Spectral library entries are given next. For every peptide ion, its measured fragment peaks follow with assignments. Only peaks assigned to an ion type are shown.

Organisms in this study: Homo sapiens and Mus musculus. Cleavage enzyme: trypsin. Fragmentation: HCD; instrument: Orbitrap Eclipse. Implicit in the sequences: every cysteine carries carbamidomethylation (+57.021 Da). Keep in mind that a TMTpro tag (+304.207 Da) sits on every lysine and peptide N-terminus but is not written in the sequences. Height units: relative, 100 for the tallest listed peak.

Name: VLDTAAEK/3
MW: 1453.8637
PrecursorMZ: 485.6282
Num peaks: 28
143.081 3 AA internal
145.097 4 TA-28 internal
155.081 6 TA-18 internal
173.092 14 TA internal
189.087 2 DT-28 internal
199.071 15 DT-18 internal
201.087 6 AE internal
217.082 2 DT internal
226.164 5 y1^2
229.118 5 LD internal
281.680 10 y2-18^2
305.215 27 cleaved tag
376.288 23 a1
404.283 99 b1
451.320 85 y1
489.372 3 a2
517.367 51 b2
562.352 13 y2-18
580.363 38 y2
632.394 100 b3
651.400 27 y3
705.447 6 a4
715.431 56 b4-18
722.437 4 y4
733.441 41 b4
776.482 3 a5
786.467 5 b5-18
804.478 12 b5
Posterior probability: 99%

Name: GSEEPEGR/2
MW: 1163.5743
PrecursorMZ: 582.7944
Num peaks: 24
158.092 14 y1-17
175.119 29 y1
187.071 3 EG internal
199.108 10 EP-28 internal
215.114 9 y2-17
227.102 16 EP internal
232.140 76 y2
284.124 9 PEG internal
305.214 4 cleaved tag
362.236 3 b1
421.272 3 a2
441.209 31 y4-17
449.266 6 b2
458.236 100 y4
550.316 5 a3
569.267 6 y5-18
578.310 24 b3
587.278 30 y5
679.357 16 a4
707.352 52 b4
716.320 3 y6
803.352 3 y7
905.451 6 a6
933.446 14 b6
Posterior probability: 99%

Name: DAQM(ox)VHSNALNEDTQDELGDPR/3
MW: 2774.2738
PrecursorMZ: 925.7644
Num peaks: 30
158.092 3 y1-17
175.119 22 y1
202.082 1 SN internal
225.098 2 HS internal
237.134 2 VH internal
244.093 1 NE internal
254.161 4 y2-18
255.145 9 y2-17
272.171 100 y2
273.119 1 SNA internal
339.141 1 HSN internal
410.178 2 HSNA internal
420.241 7 b1
491.278 6 b2
501.753 2 b6^2
536.264 1 b7-18^2
557.304 1 y5
591.342 3 a3
602.290 2 b8^2
619.336 17 b3
637.809 2 b9^2
686.346 2 y6
702.373 12 b4-64
766.371 7 b4
801.441 9 b5-64
837.444 2 a5
865.439 4 b5
938.500 2 b6-64
1030.477 2 y9
1388.592 1 y12
Posterior probability: 99%

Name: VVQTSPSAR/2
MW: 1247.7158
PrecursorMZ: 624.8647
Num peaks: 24
158.092 20 y1-17
175.119 100 y1
229.129 15 y2-17
238.119 11 PSA-18 internal
246.156 17 y2
256.129 12 PSA internal
305.215 47 cleaved tag
316.162 13 y3-17
376.288 51 a1
404.283 86 b1
413.215 75 y4-17
430.241 56 y4
500.247 11 y5-17
503.352 54 b2
517.273 27 y5
615.860 10 precursor-18^2
618.321 28 y6
631.410 47 b3
714.448 10 b4-18
732.457 30 b4
746.379 30 y7
801.478 21 b5-18
819.490 31 b5
845.447 89 y8
Posterior probability: 99%

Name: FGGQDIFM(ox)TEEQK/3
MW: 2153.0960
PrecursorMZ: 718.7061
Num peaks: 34
120.081 17 Imm-F
203.103 3 TE-28 internal
213.087 2 TE-18 internal
231.080 4 M(ox)T-18 internal
231.098 3 TE internal
244.093 2 QD internal
249.090 3 M(ox)T internal
281.680 2 y2-17^2
295.111 4 FM(ox) internal
305.215 10 cleaved tag
358.136 2 GGQD internal
360.140 2 TEE internal
424.288 4 a1
451.320 30 y1
452.283 16 b1
509.305 12 b2
561.369 3 y2-18
562.352 9 y2-17
566.326 10 b3
579.379 15 y2
666.390 2 a4
690.411 5 y3-18
694.385 8 b4
708.422 12 y3
792.386 2 b5-17
809.412 100 b5
819.453 3 y4-18
837.464 7 y4
894.500 6 a6
922.495 28 b6
938.512 7 y5
1021.548 2 y6-64
1041.568 3 a7
1069.564 9 b7
Posterior probability: 99%